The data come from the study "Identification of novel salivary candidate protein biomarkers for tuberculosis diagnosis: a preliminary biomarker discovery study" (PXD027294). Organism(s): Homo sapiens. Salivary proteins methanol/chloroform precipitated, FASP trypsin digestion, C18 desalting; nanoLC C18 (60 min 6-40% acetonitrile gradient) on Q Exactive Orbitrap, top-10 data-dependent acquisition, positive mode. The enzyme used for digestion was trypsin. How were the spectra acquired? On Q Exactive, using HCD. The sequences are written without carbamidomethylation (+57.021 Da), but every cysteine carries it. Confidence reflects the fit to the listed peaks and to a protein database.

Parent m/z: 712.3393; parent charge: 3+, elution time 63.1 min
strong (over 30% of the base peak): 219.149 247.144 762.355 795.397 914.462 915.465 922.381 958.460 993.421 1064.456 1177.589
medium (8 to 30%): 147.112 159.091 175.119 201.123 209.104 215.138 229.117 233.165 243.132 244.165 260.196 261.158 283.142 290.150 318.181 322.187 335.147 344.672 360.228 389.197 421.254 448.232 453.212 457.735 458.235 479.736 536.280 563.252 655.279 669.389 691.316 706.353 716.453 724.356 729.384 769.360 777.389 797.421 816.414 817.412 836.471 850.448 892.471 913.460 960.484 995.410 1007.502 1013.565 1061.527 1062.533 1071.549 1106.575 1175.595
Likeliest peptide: HALVDSTAYLAACAQDLCR
Probability: 99%
Mods: only the fixed ones
Mass error: +1.2 ppm
Bonds covered: 16 of 18
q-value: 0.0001
Protein match: Mucin-5B (MUC5B, Q9HC84)
Residues: 275-293
Protein's organism: Homo sapiens
Measured neutral mass: 2133.996 Da
Fragment matches: 795.397 b8 | 958.460 b9 | 993.421 y8 | 1064.456 y9 | 922.381 y7 | 762.355 y6 | 777.389 b8-H2O | 448.232 y3 | 389.197 b8-H2O²⁺ | 691.316 y5 | 563.252 y4 | 706.353 b7-H2O | 536.280 b5 | 724.356 b7 | 175.119 y1 | 335.147 y2 | 209.104 b2 | 322.187 b3 | 1071.549 b10 | 421.254 b4 | 479.736 b9²⁺